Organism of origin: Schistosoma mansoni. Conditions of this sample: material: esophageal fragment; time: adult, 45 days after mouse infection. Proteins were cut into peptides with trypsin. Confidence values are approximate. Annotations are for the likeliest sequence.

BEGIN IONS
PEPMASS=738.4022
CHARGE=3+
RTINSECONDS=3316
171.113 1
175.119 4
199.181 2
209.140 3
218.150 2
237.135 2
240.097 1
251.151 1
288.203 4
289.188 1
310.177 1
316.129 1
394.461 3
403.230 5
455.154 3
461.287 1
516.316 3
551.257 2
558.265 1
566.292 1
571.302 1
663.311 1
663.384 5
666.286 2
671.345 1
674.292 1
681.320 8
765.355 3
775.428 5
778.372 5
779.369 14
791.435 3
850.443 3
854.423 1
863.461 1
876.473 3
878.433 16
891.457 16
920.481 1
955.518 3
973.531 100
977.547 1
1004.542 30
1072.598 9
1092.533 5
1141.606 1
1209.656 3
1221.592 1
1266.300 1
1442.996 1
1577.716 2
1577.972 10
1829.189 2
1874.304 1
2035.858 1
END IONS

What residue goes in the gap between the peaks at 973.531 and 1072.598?
They sit 99.067 apart, and that matches valine (V) (residue mass 99.068).

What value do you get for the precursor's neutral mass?
It is 2212.185 Da, since (m/z − 1.00728) × 3 gives that value.

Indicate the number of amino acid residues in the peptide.
Number of residues: 20.

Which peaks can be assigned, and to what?
y1 175.119, a2 199.181, HV-CO internal 209.140, HV internal 237.135, IH internal 251.151, y2 288.203, SHDD internal 455.154, PLIH internal 461.287, b5 566.292, b10^2 571.302, b6-H2O 663.311, b6 681.320, y7 775.428, b7 778.372, a8 863.461, y8 876.473, b8 891.457, y9-H2O 955.518, y9 973.531, b9 1004.542, y10 1072.598, b10 1141.606, y11 1209.656

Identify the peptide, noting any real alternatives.
LLSHDDPLIHVPTTGSIELR
Estimated confidence: secure

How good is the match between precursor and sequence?
Calculation gives m/z 738.4023, hence an error of -0.2 ppm.

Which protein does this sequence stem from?
TGc domain-containing protein (A0A5K4F232), residues 709 to 728.

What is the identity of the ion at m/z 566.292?
The peak at m/z 566.292 is b5: the first 5 residues (LLSHD), charge 1+.

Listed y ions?
y1, y2, y7, y8, y9, y10 and y11.